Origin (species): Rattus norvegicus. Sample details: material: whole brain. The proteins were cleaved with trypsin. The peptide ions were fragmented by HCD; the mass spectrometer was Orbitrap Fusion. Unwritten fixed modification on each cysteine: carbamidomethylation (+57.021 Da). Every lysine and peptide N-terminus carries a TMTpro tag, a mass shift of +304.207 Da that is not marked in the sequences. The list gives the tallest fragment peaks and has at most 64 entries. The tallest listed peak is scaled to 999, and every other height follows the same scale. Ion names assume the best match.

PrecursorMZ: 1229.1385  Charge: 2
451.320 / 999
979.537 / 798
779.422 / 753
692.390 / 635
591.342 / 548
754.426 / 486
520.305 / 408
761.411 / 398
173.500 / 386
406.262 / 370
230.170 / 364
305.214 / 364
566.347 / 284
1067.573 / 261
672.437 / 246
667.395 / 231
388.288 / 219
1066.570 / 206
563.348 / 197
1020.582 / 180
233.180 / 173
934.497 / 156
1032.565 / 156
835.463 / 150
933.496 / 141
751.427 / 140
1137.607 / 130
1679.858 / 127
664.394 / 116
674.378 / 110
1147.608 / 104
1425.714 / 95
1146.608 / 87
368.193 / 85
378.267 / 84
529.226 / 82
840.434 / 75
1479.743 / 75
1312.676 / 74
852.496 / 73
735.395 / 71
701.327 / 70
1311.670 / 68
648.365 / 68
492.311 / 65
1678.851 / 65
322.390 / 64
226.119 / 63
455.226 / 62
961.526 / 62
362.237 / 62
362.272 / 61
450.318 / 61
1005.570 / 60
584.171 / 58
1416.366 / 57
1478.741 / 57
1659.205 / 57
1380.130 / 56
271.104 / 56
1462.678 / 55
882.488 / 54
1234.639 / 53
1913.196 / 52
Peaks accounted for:
mz,ion
451.320,y1
566.347,y2
667.395,y3
754.426,y4
882.488,y5
979.537,y6
1066.570,y7
1137.607,y8
1311.670,y10
1425.714,y11
1678.851,y14
406.262,b1
520.305,b2
591.342,b3
692.390,b4
779.422,b5
933.496,b7
1032.565,b8
1146.608,b9
1478.741,b13
961.526,y6-H2O
674.378,b4-H2O
761.411,b5-H2O
378.267,a1
492.311,a2
563.348,a3
664.394,a4
751.427,a5
226.119,internal PQ
368.193,internal PGVN
455.226,internal PGVNS
529.226,internal PQSTD
305.214,cleaved tag
934.497,b7 M+1
1067.573,y7 M+1
1147.608,b9 M+1
1312.676,y10 M+1
1479.743,b13 M+1
1679.858,y14 M+1
Leading candidate: TNATSPGVNSSASPQSTDK, probability 99%
Modified residues: only the fixed ones | Formula: C89[13C]14H171N25[15N]4O39 | Calculated monoisotopic mass: 2456.2640 Da | Bond coverage: 16 of 18 | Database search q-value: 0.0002 | Observed mass: 2456.262 Da | Order taken from the database: P6-G7